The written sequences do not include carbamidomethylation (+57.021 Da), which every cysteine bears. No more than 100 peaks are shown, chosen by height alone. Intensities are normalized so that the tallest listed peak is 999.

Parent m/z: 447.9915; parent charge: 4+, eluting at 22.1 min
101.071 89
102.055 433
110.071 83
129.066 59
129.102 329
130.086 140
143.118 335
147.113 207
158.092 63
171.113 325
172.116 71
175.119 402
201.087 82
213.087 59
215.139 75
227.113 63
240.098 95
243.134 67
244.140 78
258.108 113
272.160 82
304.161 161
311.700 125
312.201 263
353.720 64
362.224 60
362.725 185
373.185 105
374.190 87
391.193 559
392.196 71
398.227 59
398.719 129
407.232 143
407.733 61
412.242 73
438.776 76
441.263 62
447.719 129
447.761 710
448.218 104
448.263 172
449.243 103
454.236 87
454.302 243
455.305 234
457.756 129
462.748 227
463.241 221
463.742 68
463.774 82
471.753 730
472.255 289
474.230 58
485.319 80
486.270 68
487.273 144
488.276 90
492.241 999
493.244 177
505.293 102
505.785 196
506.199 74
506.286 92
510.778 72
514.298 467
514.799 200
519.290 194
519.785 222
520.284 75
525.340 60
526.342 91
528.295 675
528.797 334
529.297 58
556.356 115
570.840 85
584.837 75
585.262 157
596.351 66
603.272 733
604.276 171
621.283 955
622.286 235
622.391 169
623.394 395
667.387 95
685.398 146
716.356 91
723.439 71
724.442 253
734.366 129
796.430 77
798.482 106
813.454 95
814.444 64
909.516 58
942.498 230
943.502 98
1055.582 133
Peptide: SRKLAEQELIETSER (0.99)
Modifications: none
Elemental formula: C74H129N23O28
Theoretical neutral mass: 1787.9377 Da
Precursor mass error: -0.5 ppm
Matched intensity: 58%
Backbone bonds with an ion: 12 of 14
Precursor neutral mass: 1787.937 Da
Peak assignments: y1 175.119, y2 304.161, y3 391.193, y4 492.241, y5 621.283, y6 734.366, b2 244.140, b4 485.319, b5 556.356, b6 685.398, b7 813.454, b7^2 407.232, b8 942.498, b8^2 471.753, b9 1055.582, b9^2 528.295, b10^2 584.837, y1-NH3 158.092, y3-H2O 373.185, y4-H2O 474.230, y5-H2O 603.272, y6-H2O 716.356, b2-NH3 227.113, b6-H2O 667.387, b7-NH3 796.430, b7-H2O^2 398.227, b7-NH3^2 398.719, b8-H2O^2 462.748, b8-NH3^2 463.241, b9-H2O^2 519.290, b9-NH3^2 519.785, internal AE 201.087, internal EL-CO 215.139, internal EQ-H2O 240.098, internal EL 243.134, internal EQ 258.108, immonium Q 101.071, immonium E 102.055, y3 13C 392.196, b7^2 13C 407.733, b8-NH3^2 13C 463.742, b8^2 13C 472.255, y4 13C 493.244, b9-NH3^2 13C 520.284, b9^2 13C 528.797, b9^2 13C2 529.297, y5-H2O 13C 604.276, y5 13C 622.286, b8 13C 943.502
Likely co-fragmented peptide: AVTPAPPIK (2+), giving y1 147.113, b2 171.113, b3 272.160, y4 454.302, y5 525.340, y6 622.391, y7 723.439

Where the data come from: This one is from Homo sapiens. Sample conditions: material: right atrium biopsy; clinical group: mitral valve regurgitation; fraction: 5. Cleaved with trypsin. For these measurements the instrument was Q Exactive and fragmentation was done by HCD.